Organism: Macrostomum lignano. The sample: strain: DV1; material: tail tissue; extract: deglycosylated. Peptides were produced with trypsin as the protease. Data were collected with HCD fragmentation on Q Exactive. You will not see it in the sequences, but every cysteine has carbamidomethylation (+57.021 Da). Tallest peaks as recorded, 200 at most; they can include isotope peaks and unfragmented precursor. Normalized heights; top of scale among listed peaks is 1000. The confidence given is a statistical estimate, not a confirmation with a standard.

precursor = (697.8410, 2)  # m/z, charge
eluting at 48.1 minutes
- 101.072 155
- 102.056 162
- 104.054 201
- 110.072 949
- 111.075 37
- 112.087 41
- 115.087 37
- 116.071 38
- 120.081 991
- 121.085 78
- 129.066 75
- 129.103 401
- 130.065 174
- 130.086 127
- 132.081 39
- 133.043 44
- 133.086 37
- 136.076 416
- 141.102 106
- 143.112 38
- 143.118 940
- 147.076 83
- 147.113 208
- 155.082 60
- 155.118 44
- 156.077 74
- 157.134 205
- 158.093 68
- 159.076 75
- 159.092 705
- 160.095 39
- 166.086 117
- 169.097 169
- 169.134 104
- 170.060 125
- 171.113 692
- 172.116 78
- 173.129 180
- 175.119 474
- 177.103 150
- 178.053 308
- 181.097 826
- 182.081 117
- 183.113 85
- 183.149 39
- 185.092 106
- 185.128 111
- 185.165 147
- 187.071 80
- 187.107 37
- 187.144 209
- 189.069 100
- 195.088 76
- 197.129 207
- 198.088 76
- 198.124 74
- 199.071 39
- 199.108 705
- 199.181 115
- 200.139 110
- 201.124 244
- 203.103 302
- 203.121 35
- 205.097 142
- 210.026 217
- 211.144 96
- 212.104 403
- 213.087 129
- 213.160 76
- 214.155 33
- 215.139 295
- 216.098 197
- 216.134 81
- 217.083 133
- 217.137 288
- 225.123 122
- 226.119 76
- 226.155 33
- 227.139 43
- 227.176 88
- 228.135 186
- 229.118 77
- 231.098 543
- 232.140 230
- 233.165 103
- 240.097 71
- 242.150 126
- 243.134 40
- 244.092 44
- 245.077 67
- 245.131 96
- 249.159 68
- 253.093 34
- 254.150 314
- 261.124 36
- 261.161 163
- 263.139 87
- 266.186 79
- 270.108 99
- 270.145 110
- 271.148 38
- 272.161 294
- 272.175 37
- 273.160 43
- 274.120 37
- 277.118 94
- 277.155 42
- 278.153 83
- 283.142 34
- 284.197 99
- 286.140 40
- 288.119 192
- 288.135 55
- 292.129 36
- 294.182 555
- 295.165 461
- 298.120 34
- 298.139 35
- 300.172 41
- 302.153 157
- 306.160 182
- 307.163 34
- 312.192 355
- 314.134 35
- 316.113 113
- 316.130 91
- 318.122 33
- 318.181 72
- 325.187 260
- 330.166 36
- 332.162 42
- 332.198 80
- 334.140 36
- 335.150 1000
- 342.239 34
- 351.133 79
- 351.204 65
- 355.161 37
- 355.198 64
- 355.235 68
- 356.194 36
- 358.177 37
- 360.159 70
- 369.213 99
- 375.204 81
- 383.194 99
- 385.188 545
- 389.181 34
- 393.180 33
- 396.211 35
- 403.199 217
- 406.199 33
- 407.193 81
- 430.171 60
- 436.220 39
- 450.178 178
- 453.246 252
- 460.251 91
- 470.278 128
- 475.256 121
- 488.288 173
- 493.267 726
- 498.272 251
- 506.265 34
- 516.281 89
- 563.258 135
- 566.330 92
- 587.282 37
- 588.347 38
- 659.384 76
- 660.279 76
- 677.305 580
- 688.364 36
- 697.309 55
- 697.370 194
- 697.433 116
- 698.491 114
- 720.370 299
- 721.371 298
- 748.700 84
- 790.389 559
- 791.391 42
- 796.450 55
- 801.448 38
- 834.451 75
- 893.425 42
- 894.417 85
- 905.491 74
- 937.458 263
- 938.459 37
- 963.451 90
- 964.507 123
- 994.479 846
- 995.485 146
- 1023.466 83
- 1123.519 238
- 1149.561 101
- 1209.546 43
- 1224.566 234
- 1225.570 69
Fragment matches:
  175.119 y1
  335.150 y2
  450.178 y3
  563.258 y4
  677.305 y5
  790.389 y6
  937.458 y7
  994.479 y8
  1123.519 y9
  1224.566 y10
  171.113 b2
  272.161 b3
  158.093 y1-17
  318.122 y2-17
  660.279 y5-17
  254.150 b3-18
  383.194 b4-18
  587.282 b6-18
  143.118 a2
  270.108 internal TEG-18
  288.119 internal TEG
  316.130 internal EGF-18
  318.181 internal GFL
  334.140 internal EGF
  375.204 internal FLN
  488.288 internal FLNL
  102.056 imm. E
  112.087 imm. R-17
  120.081 imm. F
  133.043 imm. C(cam)
  121.085 imm. F iso1
  172.116 b2 iso1
  791.391 y6 iso1
  938.459 y7 iso1
  995.485 y8 iso1
  1225.570 y10 iso1
Rank 1: GITEGFLNLDCR (confidence 99%)
Modified residues: only the fixed ones | Elemental formula: C59H95N17O20S | Precursor mass error: +1.0 ppm | Explained intensity: 30% | Cleavages seen: 10 of 11 | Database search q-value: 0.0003 | Residues the ladder does not order: G1-I2